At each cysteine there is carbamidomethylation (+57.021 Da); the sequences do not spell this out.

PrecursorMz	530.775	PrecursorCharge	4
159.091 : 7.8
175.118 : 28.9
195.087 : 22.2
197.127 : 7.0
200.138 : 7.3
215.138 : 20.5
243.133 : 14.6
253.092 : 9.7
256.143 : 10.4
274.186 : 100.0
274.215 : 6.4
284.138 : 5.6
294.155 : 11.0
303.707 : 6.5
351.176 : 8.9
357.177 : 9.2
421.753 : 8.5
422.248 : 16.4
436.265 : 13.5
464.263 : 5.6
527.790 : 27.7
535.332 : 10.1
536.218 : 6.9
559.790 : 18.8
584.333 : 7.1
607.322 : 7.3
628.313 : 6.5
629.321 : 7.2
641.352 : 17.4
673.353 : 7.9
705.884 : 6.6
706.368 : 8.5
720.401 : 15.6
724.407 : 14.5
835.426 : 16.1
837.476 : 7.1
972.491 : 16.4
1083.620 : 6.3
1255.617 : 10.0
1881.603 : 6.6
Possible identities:
- LKGHVVACPWHDLAFDVR (99%)
PTMs: only the fixed ones
Share of listed intensity explained: 56%
Cleavages seen: 9 of 17
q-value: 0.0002
From protein: Putative 2Fe-2S ferredoxin (NITMOv2_4488, A0A0K2GJR2)
Fragment assignments:
159.091 W immonium
175.118 y1
195.087 internal GH
253.092 internal HD
256.143 internal PW-CO
274.186 y2
284.138 internal PW
294.155 internal GHV
422.248 internal KGHV
436.265 b4
535.332 b5
607.322 y5
628.313 y10 2+
720.401 y6
835.426 y7
972.491 y8
1255.617 y10

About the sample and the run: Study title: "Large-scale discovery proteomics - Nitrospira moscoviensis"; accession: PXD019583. The sample analysed here came from Nitrospira moscoviensis. The sample: run type: fraction series; strain: M-1; genome: NZ_CP011801.1; material: cells; medium: NOB mineral salts medium with nitrite; setting: membrane bioreactor, steady state; extract: soluble protein fraction, high pH reversed-phase fractionated; fraction: high pH fraction 7. The proteins had been digested by trypsin. Instrument: Q Exactive.